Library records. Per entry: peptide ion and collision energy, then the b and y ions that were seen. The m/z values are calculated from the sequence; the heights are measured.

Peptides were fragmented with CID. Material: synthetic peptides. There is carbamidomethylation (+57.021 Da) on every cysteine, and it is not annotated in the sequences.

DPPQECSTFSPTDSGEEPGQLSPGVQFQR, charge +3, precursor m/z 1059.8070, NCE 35
'303.178': 1 (y2)
'310.140': 1 (b3)
'339.190': 1 (y5^2)
'416.227': 4 (y7^2)
'438.198': 2 (b4)
'450.246': 4 (y3)
'459.743': 3 (y8^2)
'516.285': 1 (y9^2)
'567.241': 2 (b5)
'578.305': 18 (y4)
'580.315': 2 (y10^2)
'657.352': 55 (y12^2)
'677.373': 2 (y5)
'721.873': 8 (y13^2)
'727.272': 4 (b6)
'734.394': 5 (y6)
'786.394': 3 (y14^2)
'814.304': 9 (b7)
'814.905': 9 (y15^2)
'831.447': 100 (y7)
'858.421': 6 (y16^2)
'915.351': 10 (b8)
'915.935': 10 (y17^2)
'918.479': 70 (y8)
'966.458': 4 (y18^2)
'1031.563': 29 (y9)
'1062.420': 7 (b9)
'1149.452': 35 (b10)
'1159.622': 2 (y10)
'1182.559': 5 (y22^2)
'1216.643': 4 (y11)
'1226.075': 2 (y23^2)
'1246.505': 2 (b11)
'1306.090': 2 (y24^2)
'1313.696': 25 (y12)
'1347.552': 6 (b12)
'1434.641': 1 (y26^2)
'1442.739': 3 (y13)
'1462.579': 6 (b13)
'1483.167': 1 (y27^2)
'1531.693': 2 (y28^2)
'1549.611': 4 (b14)
'1571.781': 1 (y14)
'1606.633': 2 (b15)
'1628.803': 1 (y15)
'1715.835': 1 (y16)
'1735.675': 6 (b16)
'1830.862': 1 (y17)
'1864.718': 28 (b17)
'1931.909': 1 (y18)
'1961.771': 1 (b18)

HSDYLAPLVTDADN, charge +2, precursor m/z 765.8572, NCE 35
'248.088': 1 (y2)
'319.125': 1 (y3)
'340.125': 1 (b3)
'392.685': 1 (b7^2)
'434.152': 4 (y4)
'449.227': 1 (b8^2)
'498.761': 1 (b9^2)
'503.188': 2 (b4)
'535.199': 32 (y5)
'549.285': 1 (b10^2)
'606.798': 1 (b11^2)
'616.273': 27 (b5)
'634.268': 8 (y6)
'642.317': 3 (b12^2)
'687.310': 100 (b6)
'699.830': 2 (b13^2)
'747.352': 3 (y7)
'784.362': 1 (b7)
'844.405': 94 (y8)
'897.446': 11 (b8)
'915.442': 27 (y9)
'996.515': 59 (b9)
'1028.526': 3 (y10)
'1097.563': 11 (b10)
'1191.589': 1 (y11)
'1212.589': 3 (b11)
'1283.627': 6 (b12)
'1306.616': 1 (y12)
'1398.654': 3 (b13)

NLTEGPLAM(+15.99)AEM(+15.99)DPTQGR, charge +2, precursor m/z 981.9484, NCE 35
'329.182': 2 (b3)
'360.199': 4 (y3)
'458.225': 3 (b4)
'461.247': 2 (y4)
'510.724': 1 (y9^2)
'515.246': 4 (b5)
'558.299': 100 (y5)
'584.242': 1 (y10^2)
'612.299': 1 (b6)
'619.761': 2 (y11^2)
'673.326': 32 (y6)
'676.303': 1 (y12^2)
'724.829': 14 (y13^2)
'725.383': 15 (b7)
'753.340': 49 (y14^2)
'796.420': 18 (b8)
'817.861': 16 (y15^2)
'820.362': 29 (y7)
'868.385': 79 (y16^2)
'924.927': 26 (y17^2)
'943.455': 17 (b9)
'949.404': 77 (y8)
'1014.492': 10 (b10)
'1020.441': 55 (y9)
'1143.535': 23 (b11)
'1167.477': 76 (y10)
'1238.514': 55 (y11)
'1290.570': 14 (b12)
'1351.598': 4 (y12)
'1405.597': 51 (b13)
'1448.651': 31 (y13)
'1502.650': 2 (b14)
'1505.672': 50 (y14)
'1603.698': 5 (b15)
'1634.715': 9 (y15)
'1731.756': 13 (b16)
'1735.763': 3 (y16)
'1788.778': 4 (b17)

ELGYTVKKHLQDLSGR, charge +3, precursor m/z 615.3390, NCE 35
'175.119': 1 (y1)
'232.140': 1 (y2)
'243.134': 2 (b2)
'300.155': 2 (b3)
'319.172': 3 (y3)
'338.175': 1 (y6^2)
'394.717': 5 (y7^2)
'432.257': 23 (y4)
'460.266': 1 (b8^2)
'463.219': 30 (b4)
'463.246': 30 (y8^2)
'527.294': 15 (y9^2)
'528.795': 15 (b9^2)
'547.283': 19 (y5)
'564.266': 1 (b5)
'585.338': 13 (b10^2)
'591.341': 23 (y10^2)
'640.875': 20 (y11^2)
'649.367': 6 (b11^2)
'663.335': 1 (b6)
'675.342': 22 (y6)
'691.399': 62 (y12^2)
'706.880': 13 (b12^2)
'763.422': 8 (b13^2)
'772.931': 15 (y13^2)
'788.426': 17 (y7)
'791.430': 2 (b7)
'801.442': 100 (y14^2)
'835.449': 4 (b15^2)
'857.984': 2 (y15^2)
'919.525': 6 (b8)
'925.485': 10 (y8)
'1053.580': 2 (y9)
'1056.584': 1 (b9)
'1169.668': 1 (b10)
'1181.675': 1 (y10)

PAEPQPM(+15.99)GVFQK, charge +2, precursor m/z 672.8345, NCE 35
'275.171': 1 (y2)
'298.140': 31 (b3)
'363.186': 1 (y6^2)
'395.193': 1 (b4)
'411.713': 4 (y7^2)
'422.240': 13 (y3)
'475.742': 1 (y8^2)
'521.308': 1 (y4)
'523.251': 13 (b5)
'524.268': 33 (y9^2)
'578.330': 6 (y5)
'588.790': 6 (y10^2)
'620.304': 1 (b6)
'624.308': 2 (y11^2)
'725.365': 1 (y6)
'767.339': 2 (b7)
'822.418': 45 (y7)
'824.361': 1 (b8)
'923.429': 9 (b9)
'950.476': 2 (y8)
'1047.529': 100 (y9)
'1070.498': 5 (b10)
'1176.572': 6 (y10)
'1198.556': 4 (b11)
'1247.609': 1 (y11)

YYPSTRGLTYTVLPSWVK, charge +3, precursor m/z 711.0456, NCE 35
'246.181': 1 (y2)
'260.150': 1 (y4^2)
'308.676': 1 (y5^2)
'327.134': 7 (b2)
'365.218': 1 (y6^2)
'384.687': 1 (b6^2)
'413.198': 1 (b7^2)
'424.187': 1 (b3)
'432.261': 1 (y3)
'465.276': 1 (y8^2)
'469.740': 1 (b8^2)
'511.219': 1 (b4)
'519.293': 1 (y4)
'520.264': 3 (b9^2)
'546.808': 2 (y9^2)
'597.332': 2 (y10^2)
'612.266': 2 (b5)
'616.345': 19 (y5)
'652.320': 7 (b11^2)
'653.874': 2 (y11^2)
'682.385': 6 (y12^2)
'701.854': 19 (b12^2)
'729.429': 17 (y6)
'758.396': 14 (b13^2)
'760.435': 1 (y13^2)
'768.367': 1 (b6)
'806.922': 1 (b14^2)
'810.959': 1 (y14^2)
'828.498': 8 (y7)
'850.438': 1 (b15^2)
'854.475': 2 (y15^2)
'903.001': 100 (y16^2)
'929.545': 6 (y8)
'938.473': 2 (b8)
'984.533': 1 (y17^2)
'993.012': 3 (b17^2)
'1039.521': 2 (b9)
'1092.609': 2 (y9)
'1193.656': 1 (y10)
'1202.584': 1 (b10)
'1303.632': 1 (b11)
'1306.741': 1 (y11)
'1363.762': 1 (y12)
'1402.700': 1 (b12)
'1515.784': 1 (b13)

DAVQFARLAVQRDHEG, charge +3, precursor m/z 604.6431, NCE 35
'187.071': 8 (b2)
'205.082': 1 (y2)
'229.088': 1 (y4^2)
'286.140': 6 (b3)
'307.138': 1 (y5^2)
'342.141': 3 (y3)
'371.167': 1 (y6^2)
'394.706': 7 (b7^2)
'414.198': 2 (b4)
'420.702': 3 (y7^2)
'451.248': 4 (b8^2)
'456.220': 2 (y8^2)
'457.168': 1 (y4)
'486.767': 6 (b9^2)
'561.267': 3 (b5)
'590.813': 5 (y10^2)
'600.330': 1 (b11^2)
'613.269': 3 (y5)
'626.331': 17 (y11^2)
'632.304': 1 (b6)
'678.381': 6 (b12^2)
'699.865': 56 (y12^2)
'735.894': 21 (b13^2)
'741.327': 10 (y6)
'763.895': 100 (y13^2)
'788.405': 3 (b7)
'804.424': 64 (b14^2)
'813.429': 30 (y14^2)
'840.396': 11 (y7)
'901.489': 3 (b8)
'911.433': 2 (y8)
'972.526': 5 (b9)
'1024.517': 1 (y9)
'1071.595': 1 (b10)
'1199.653': 1 (b11)

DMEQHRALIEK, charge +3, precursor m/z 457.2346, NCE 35
'147.113': 6 (y1)
'195.123': 1 (y3^2)
'247.075': 8 (b2)
'251.665': 1 (y4^2)
'276.155': 2 (y2)
'365.235': 12 (y6^2)
'376.117': 3 (b3)
'389.239': 3 (y3)
'399.172': 12 (b6^2)
'433.764': 22 (y7^2)
'434.690': 7 (b7^2)
'491.232': 12 (b8^2)
'497.793': 21 (y8^2)
'502.324': 5 (y4)
'504.176': 2 (b4)
'547.774': 21 (b9^2)
'562.315': 100 (y9^2)
'573.361': 6 (y5)
'612.296': 70 (b10^2)
'627.835': 6 (y10^2)
'641.235': 4 (b5)
'729.462': 1 (y6)
'797.336': 1 (b6)
'866.521': 1 (y7)
'868.373': 1 (b7)
'981.457': 1 (b8)
'1094.541': 1 (b9)

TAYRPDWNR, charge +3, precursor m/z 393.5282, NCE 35
'145.085': 8 (y2^2)
'173.092': 8 (b2)
'175.119': 1 (y1)
'246.632': 1 (b4^2)
'289.162': 1 (y2)
'295.158': 1 (b5^2)
'336.155': 1 (b3)
'344.164': 1 (y5^2)
'352.672': 1 (b6^2)
'422.215': 2 (y6^2)
'445.711': 1 (b7^2)
'475.241': 3 (y3)
'492.257': 1 (b4)
'502.733': 2 (b8^2)
'503.746': 100 (y7^2)
'539.265': 7 (y8^2)
'590.268': 1 (y4)
'687.321': 1 (y5)
'704.336': 1 (b6)

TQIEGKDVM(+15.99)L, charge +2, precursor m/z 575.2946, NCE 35
'230.114': 61 (b2)
'279.137': 17 (y2)
'311.167': 1 (y5^2)
'329.182': 2 (b6^2)
'343.198': 25 (b3)
'378.206': 2 (y3)
'386.695': 1 (b7^2)
'404.199': 1 (y7^2)
'436.230': 3 (b8^2)
'460.742': 4 (y8^2)
'472.240': 19 (b4)
'493.233': 2 (y4)
'509.747': 90 (b9^2)
'524.771': 3 (y9^2)
'529.262': 4 (b5)
'621.328': 2 (y5)
'657.357': 3 (b6)
'678.349': 35 (y6)
'772.384': 4 (b7)
'807.392': 54 (y7)
'871.452': 32 (b8)
'920.476': 100 (y8)
'1018.487': 4 (b9)
'1048.534': 1 (y9)

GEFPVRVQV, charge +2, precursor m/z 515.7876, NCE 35
'187.071': 8 (b2)
'246.145': 3 (y2)
'334.140': 28 (b3)
'345.213': 5 (y3)
'349.221': 30 (y6^2)
'393.219': 1 (b7^2)
'422.756': 100 (y7^2)
'431.193': 3 (b4)
'457.248': 69 (b8^2)
'487.277': 1 (y8^2)
'501.314': 9 (y4)
'530.261': 4 (b5)
'600.383': 3 (y5)
'686.362': 7 (b6)
'697.436': 84 (y6)
'785.430': 9 (b7)
'844.504': 9 (y7)
'913.489': 6 (b8)

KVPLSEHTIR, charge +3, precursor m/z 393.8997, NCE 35
'144.605': 1 (y2^2)
'175.119': 1 (y1)
'228.171': 3 (b2)
'263.658': 3 (y4^2)
'288.203': 1 (y2)
'325.223': 1 (b3)
'328.180': 1 (y5^2)
'371.696': 2 (y6^2)
'389.251': 2 (y3)
'428.238': 1 (y7^2)
'438.307': 1 (b4)
'446.748': 1 (b8^2)
'476.764': 100 (y8^2)
'503.290': 1 (b9^2)
'525.340': 1 (b5)
'526.298': 11 (y9^2)
'526.310': 11 (y4)
'654.382': 1 (b6)
'655.352': 1 (y5)
'742.384': 3 (y6)
'791.441': 1 (b7)
'855.468': 1 (y7)
'952.521': 1 (y8)